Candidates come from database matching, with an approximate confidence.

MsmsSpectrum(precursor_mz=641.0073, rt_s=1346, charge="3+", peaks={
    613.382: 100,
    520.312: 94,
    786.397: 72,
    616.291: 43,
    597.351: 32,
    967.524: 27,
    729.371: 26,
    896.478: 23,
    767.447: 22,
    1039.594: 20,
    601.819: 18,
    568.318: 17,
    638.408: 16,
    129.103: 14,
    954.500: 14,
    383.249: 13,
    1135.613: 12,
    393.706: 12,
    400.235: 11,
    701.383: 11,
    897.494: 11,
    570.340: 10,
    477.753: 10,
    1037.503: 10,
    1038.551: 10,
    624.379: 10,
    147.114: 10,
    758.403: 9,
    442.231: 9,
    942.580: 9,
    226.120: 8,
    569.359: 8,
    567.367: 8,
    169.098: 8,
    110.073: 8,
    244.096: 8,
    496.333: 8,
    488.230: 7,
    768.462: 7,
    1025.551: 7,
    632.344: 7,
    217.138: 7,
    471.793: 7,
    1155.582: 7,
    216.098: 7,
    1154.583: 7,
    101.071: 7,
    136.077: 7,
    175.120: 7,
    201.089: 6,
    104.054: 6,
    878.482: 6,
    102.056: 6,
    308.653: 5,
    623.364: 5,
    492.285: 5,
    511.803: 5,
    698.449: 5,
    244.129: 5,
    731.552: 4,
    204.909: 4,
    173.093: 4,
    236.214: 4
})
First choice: RMAEQLGPAAEEAAIHVK
Confidence in the match: 99%
Also possible: -
Chemical formula: C82H137N25O26S | Mass error: +5.9 ppm | Share of listed intensity explained: 52% | Backbone bonds with an ion: 13 of 17 | Protein match: Aldehyde:ferredoxin oxidoreductase (SAMN02745219_01404, A0A1M6F8R4) | Neutral mass: 1920.000 Da | Residues whose order the peaks leave open: R1-E4, H16-V17
Peak assignments:
101.071 → immonium Q
102.056 → immonium E
104.054 → immonium M
110.073 → immonium H
129.103 → y1-H2O
147.114 → y1
169.098 → internal PA
173.093 → internal AE-CO
201.089 → internal AE
226.120 → internal GPA
308.653 → b5^2
383.249 → y3
393.706 → b7^2
442.231 → b8^2
477.753 → b9^2
488.230 → b4
496.333 → y4
567.367 → y5
568.318 → y11^2
616.291 → b5
638.408 → y6
701.383 → a6
729.371 → b6
758.403 → a7
767.447 → y7
786.397 → b7
878.482 → y8-H2O
896.478 → y8
954.500 → b9
967.524 → y9
1038.551 → y10
1135.613 → y11
1154.583 → b11
1155.582 → b11 M+1

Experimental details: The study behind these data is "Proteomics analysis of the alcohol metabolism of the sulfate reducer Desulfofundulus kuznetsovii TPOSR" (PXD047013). The specimen is from Desulfofundulus sp. TPOSR. The sample: strain: TPOSR (DSM 110707); genome: GCF_011393055.1; material: cells; treatment: lactate (20 mM) as electron donor; time: mid-exponential phase. The protein sample was treated with trypsin for digestion. Instrument: Orbitrap Exploris 480; fragmentation: HCD.